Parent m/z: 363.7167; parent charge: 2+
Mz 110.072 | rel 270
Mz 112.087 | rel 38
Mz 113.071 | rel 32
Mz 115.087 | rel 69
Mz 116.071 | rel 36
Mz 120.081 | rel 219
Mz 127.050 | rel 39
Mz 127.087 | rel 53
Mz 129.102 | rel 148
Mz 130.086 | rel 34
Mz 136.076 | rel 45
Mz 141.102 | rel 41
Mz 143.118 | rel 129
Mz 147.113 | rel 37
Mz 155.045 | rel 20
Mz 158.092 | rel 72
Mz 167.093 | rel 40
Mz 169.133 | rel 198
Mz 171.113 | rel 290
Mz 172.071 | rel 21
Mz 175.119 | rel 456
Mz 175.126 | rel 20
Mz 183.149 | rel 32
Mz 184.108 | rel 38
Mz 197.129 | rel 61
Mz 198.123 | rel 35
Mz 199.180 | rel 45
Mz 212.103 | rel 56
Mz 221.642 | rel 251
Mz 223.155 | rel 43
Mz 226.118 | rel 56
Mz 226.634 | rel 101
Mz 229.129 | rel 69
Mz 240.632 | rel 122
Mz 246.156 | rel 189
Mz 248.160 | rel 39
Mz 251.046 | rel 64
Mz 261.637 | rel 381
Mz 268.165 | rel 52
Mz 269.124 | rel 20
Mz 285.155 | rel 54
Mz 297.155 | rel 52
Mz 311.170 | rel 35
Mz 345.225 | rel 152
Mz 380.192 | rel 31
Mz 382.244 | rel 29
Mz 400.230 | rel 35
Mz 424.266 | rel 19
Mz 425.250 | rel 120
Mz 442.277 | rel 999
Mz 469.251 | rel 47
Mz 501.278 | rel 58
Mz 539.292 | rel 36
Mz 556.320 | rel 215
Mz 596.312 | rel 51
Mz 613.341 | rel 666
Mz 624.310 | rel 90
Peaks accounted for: 175.119 is y1 +R, 246.156 is y2 +A, 345.225 is y3 +V, 442.277 is y4 +P, 221.642 is y4++, 556.320 is y5 +N, 613.341 is y6 +G, 171.113 is b2 +LG, 285.155 is b3 +N, 158.092 is y1-NH3, 229.129 is y2-NH3, 424.266 is y4-H2O, 425.250 is y4-NH3, 539.292 is y5-NH3, 596.312 is y6-NH3, 143.118 is a2, 169.133 is int. PV-CO, 172.071 is int. GN, 184.108 is int. NP-CO, 197.129 is int. PV, 212.103 is int. NP, 268.165 is int. PVA, 269.124 is int. GNP, 311.170 is int. NPV, 112.087 is Imm-R-NH3
Peptide: LGNPVAR (secure, 99%)
PTMs: none; Molecular formula: C31H55N11O9; Theoretical neutral mass: 725.4184 Da; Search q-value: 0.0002; Precursor neutral mass: 725.419 Da; Order taken from the database: none

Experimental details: The sample was sourced from Synechococcus elongatus PCC 7942 = FACHB-805. Conditions of this sample: strain: PCC 7942; material: isolated thylakoid membranes; genotype: wild type; medium: BG11; treatment: growth light (40 µmol photons m-2 s-1); time: 14 days. Enzyme used for proteolysis: trypsin. The instrument in this experiment was Q Exactive.